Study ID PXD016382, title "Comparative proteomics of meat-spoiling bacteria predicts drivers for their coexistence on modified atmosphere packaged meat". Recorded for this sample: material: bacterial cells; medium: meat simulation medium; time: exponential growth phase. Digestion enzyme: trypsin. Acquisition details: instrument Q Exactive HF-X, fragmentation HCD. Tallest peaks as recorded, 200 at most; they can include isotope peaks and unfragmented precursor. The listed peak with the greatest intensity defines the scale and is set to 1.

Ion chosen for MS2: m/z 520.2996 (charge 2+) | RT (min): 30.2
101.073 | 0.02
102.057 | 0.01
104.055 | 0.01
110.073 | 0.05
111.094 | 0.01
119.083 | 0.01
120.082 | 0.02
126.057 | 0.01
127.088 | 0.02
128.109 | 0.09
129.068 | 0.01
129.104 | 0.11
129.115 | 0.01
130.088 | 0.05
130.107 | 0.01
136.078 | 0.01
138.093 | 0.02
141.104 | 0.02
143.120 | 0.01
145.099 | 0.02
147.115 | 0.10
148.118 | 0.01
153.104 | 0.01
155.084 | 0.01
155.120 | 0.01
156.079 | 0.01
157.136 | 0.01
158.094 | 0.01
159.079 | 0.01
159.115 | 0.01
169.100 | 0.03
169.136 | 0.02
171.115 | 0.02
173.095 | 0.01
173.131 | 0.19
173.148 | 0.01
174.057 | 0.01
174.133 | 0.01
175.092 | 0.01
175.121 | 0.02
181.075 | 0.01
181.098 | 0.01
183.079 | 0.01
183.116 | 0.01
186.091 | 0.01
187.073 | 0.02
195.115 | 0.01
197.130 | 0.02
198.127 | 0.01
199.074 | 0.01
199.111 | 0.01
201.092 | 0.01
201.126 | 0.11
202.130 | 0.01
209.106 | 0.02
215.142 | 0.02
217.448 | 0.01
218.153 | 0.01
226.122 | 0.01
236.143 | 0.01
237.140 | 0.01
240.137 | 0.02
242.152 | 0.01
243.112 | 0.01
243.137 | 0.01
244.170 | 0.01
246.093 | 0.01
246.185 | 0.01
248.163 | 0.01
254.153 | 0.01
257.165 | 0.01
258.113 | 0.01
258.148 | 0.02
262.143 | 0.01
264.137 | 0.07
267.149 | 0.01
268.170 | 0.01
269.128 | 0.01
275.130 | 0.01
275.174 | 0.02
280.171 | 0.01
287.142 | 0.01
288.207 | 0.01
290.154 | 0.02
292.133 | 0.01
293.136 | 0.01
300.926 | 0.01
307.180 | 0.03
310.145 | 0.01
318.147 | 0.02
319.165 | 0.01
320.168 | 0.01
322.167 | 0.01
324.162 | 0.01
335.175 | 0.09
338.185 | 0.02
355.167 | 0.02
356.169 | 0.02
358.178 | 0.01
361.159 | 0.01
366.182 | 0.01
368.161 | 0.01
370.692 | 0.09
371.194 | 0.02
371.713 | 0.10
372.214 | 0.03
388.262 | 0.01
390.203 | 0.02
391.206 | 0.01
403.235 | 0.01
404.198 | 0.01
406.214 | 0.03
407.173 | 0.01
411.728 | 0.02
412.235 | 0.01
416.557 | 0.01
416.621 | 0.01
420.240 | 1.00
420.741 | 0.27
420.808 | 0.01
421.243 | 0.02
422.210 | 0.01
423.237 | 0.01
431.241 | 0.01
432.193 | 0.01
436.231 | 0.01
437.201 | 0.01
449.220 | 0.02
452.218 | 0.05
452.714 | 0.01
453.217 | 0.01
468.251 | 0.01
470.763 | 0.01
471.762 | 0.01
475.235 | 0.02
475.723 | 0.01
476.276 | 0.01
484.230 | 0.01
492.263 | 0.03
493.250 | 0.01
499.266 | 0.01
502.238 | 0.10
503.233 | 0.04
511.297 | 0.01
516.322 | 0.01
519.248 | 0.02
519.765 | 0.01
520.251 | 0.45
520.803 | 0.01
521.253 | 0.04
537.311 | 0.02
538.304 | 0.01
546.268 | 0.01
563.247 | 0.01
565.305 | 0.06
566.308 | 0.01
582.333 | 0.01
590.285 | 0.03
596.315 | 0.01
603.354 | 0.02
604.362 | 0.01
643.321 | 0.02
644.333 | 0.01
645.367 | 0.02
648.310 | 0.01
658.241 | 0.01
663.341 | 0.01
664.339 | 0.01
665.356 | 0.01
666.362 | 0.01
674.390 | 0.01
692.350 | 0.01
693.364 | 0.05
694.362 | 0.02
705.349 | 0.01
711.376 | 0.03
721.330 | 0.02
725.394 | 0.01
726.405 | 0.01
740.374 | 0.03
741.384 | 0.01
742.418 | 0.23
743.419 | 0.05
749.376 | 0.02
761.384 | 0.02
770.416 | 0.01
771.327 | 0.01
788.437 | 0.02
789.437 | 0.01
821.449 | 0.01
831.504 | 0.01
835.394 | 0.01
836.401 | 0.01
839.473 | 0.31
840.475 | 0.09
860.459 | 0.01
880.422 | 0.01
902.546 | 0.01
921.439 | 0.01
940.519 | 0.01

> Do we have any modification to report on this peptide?
No.

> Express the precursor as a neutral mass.
Using (m/z − 1.00728) × 2, the mass is 1038.585 Da.

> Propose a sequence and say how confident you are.
1. VTPPEQIQK - 99%

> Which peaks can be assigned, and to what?
101.073 imm. Q | 102.057 imm. E | 129.104 y1-H2O | 130.088 y1-NH3 | 130.107 y1-H2O 13C | 147.115 y1 | 148.118 y1 13C | 171.115 int TP-CO | 173.131 a2 | 174.133 a2 13C | 181.098 int TP-H2O | 183.116 b2-H2O | 195.115 int PP | 199.111 int TP | 201.126 b2 | 202.130 b2 13C | 242.152 int QI | 257.165 y2-H2O | 258.113 int EQ | 258.148 y2-NH3 | 275.174 y2 | 280.171 b3-H2O | 324.162 int PPE | 355.167 int PEQ | 371.713 y6²⁺ | 372.214 y6²⁺ 13C | 388.262 y3 | 411.728 y7-NH3²⁺ | 420.240 y7²⁺ | 420.741 y7²⁺ 13C | 421.243 y7²⁺ 13C2 | 452.218 int PPEQ | 453.217 int PPEQ 13C | 468.251 int PEQI | 470.763 y8²⁺ | 511.297 parent-H2O²⁺ | 516.322 y4 | 565.305 int PPEQI | 566.308 int PPEQI 13C | 596.315 int PEQIQ | 645.367 y5 | 693.364 int PPEQIQ | 694.362 int PPEQIQ 13C | 725.394 y6-NH3 | 742.418 y6 | 743.419 y6 13C | 839.473 y7 | 840.475 y7 13C | 940.519 y8